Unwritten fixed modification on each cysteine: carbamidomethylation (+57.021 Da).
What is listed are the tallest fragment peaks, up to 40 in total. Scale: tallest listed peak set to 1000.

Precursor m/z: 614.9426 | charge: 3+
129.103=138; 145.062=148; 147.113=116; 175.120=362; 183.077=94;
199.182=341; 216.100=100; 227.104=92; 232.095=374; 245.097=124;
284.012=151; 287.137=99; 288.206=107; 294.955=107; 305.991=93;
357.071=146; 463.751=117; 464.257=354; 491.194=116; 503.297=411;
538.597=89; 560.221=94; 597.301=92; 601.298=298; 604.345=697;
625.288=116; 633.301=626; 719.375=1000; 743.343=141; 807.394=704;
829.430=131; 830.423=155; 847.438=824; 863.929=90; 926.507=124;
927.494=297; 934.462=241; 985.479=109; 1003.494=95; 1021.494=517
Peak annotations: b2 145.06, y1 175.12, internal QS 216.10, b3 232.10, internal PM[+15.9949] 245.10, y2 288.21, b5 491.19, y4 503.30, b6-H2O 560.22, y11-CH4SO++ 601.30, y5 604.35, y11++ 633.30, y6 719.38, y7-H2O 829.43, y7 847.44, y8 934.46, y9-H2O 1003.49, y9 1021.49
Top candidate: SGSMQSPM[+15.9949]SSQDTSQLR
Match confidence: very high
PTMs: oxidation on M8 | Calculated mass: 1841.7884 Da | Cleavages seen: 12 of 16 | Species: Homo sapiens | Residues whose order the peaks leave open: S1-G2, M4-Q5, P7-M8, S14-Q15

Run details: This sample is of Homo sapiens origin. Digestion: trypsin. Which fragmentation method? HCD.